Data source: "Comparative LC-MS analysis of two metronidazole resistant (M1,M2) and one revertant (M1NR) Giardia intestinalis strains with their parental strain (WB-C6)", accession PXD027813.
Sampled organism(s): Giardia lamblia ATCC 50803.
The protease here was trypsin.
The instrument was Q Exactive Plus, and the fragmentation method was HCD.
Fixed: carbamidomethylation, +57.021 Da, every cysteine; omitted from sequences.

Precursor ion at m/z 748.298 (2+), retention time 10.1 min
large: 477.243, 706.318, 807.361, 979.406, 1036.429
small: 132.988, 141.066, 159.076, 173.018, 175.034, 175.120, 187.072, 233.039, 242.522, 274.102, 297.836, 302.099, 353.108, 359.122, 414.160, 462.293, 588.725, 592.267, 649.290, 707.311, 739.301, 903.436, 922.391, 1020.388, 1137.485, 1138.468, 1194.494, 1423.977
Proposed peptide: ADDGTGGDTGGDSTNR
Confidence in the match: 99%
Chemical formula: C54H86N20O30 | Calculated monoisotopic mass: 1494.5819 Da | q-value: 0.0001 | Stretches of unproven order: A1-D2, S13-N15
Peak annotations: y1 175.120; y4 477.243; y5 592.267; y6 649.290; y7 706.318; y8 807.361; y9 922.391; y10 979.406; y11 1036.429; y12 1137.485; y13 1194.494; b2 187.072; b3 302.099; b4 359.122; a2 159.076; a3 274.102; precursor-H2O++ 739.301